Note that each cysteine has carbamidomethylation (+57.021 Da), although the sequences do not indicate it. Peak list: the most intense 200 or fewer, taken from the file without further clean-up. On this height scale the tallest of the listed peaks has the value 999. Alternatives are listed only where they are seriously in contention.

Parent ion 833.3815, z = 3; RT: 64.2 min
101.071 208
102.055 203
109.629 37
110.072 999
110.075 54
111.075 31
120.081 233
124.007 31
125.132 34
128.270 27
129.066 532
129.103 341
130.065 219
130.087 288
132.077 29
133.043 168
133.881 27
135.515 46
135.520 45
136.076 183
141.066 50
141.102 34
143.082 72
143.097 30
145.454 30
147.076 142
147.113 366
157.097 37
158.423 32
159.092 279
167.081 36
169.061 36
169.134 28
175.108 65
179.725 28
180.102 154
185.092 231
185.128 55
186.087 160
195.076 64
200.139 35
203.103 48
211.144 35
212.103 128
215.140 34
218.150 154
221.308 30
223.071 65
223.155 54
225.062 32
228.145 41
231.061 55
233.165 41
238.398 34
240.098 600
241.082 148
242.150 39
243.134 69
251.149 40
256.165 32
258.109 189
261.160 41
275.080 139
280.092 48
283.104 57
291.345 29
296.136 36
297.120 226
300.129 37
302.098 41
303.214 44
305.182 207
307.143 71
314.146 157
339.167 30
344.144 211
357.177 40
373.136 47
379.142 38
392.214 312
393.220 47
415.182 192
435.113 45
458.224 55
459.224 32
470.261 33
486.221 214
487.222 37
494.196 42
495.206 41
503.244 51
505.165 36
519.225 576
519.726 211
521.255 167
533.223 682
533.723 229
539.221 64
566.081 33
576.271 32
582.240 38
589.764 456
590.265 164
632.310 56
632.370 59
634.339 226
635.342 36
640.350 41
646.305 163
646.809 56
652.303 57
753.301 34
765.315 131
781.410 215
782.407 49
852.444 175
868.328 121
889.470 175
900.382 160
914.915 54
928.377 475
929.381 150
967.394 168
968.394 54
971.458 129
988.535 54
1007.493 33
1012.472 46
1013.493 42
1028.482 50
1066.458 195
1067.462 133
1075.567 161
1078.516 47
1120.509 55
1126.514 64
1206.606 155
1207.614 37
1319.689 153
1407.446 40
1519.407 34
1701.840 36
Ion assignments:
147.113  y1 +K
218.150  y2 +A
305.182  y3 +S
392.214  y4 +S
521.255  y5 +E
634.339  y6 +L
781.410  y7 +F
852.444  y8 +A
1012.472  y9 +C
1126.514  y10 +N
914.915  y15 2+
971.458  y16 2+ +L
1028.482  y17 2+ +N
258.109  b2 +EQ
129.103  y1-H2O
130.087  y1-NH3
200.139  y2-H2O
503.244  y5-H2O
240.098  b2-H2O
241.082  b2-NH3
297.120  b3-H2O
539.221  b5-H2O
652.303  b6-H2O
102.055  a1
300.129  int GQN
314.146  int QGQ
379.142  int CAF
435.113  int CNC
101.071  imm. Q
120.081  imm. F
133.043  imm. C(cam)
159.092  imm. W
393.220  y4 13C
635.342  y6 13C
782.407  y7 13C
Hits:
* EQGQNLARQ[+0.9840]WCNCAFLESSAK (0.70)
* EQGQNLARQWCN[+0.9840]CAFLESSAK (0.25)
Too few site-determining ions to place the modification firmly.
Measured neutral mass: 2497.123 Da

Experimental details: This one is from Mus musculus. Recorded for this sample: fraction: SAX fraction pH 3. Peptides were generated by digestion with trypsin. Acquired with HCD fragmentation.